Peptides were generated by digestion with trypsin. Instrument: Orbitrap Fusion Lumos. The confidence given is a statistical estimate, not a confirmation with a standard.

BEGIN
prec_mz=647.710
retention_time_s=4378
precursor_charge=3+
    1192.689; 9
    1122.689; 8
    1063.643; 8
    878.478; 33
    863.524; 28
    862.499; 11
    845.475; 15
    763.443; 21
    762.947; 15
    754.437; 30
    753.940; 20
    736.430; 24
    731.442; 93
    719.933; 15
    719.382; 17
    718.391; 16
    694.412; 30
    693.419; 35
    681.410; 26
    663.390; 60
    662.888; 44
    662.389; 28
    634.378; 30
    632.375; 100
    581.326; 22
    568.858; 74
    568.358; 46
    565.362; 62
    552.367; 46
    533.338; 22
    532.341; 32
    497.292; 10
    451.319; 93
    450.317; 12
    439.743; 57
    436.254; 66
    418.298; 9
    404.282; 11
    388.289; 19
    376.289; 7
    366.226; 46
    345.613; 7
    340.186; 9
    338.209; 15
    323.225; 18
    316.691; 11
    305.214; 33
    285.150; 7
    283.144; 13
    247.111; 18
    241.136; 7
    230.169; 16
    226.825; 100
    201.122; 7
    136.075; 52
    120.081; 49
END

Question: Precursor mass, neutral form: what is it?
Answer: First m/z − 1.00728, then × 3: 1940.108 Da.

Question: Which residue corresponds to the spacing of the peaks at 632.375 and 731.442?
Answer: gap=99.067; residue=valine (V); residue mass=99.068

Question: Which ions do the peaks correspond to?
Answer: y1 +K(tmtpro) (451.319); y2 +N (565.362); y3 +Q (693.419); y5 +GL (863.524); y7 +VT (1063.643); b1 +(tmtpro)-M (436.254); b3 +PV (632.375); b4 +V (731.442); b5 +M(ox) (878.478); whole tag (305.214)

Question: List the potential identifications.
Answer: (tmtpro)-MPVVM(ox)VTGLQNK(tmtpro) (confidence 0.99)

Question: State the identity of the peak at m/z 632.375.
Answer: At m/z 632.375 the ion is b3, which denotes the first 3 residues (MPV), charge 1+.

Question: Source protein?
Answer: Penicillin-binding protein activator LpoB (Bd0220, Q6MR79), residues 93 to 104.

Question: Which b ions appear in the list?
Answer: b1, b3, b4 and b5.

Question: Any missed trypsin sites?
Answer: None were missed.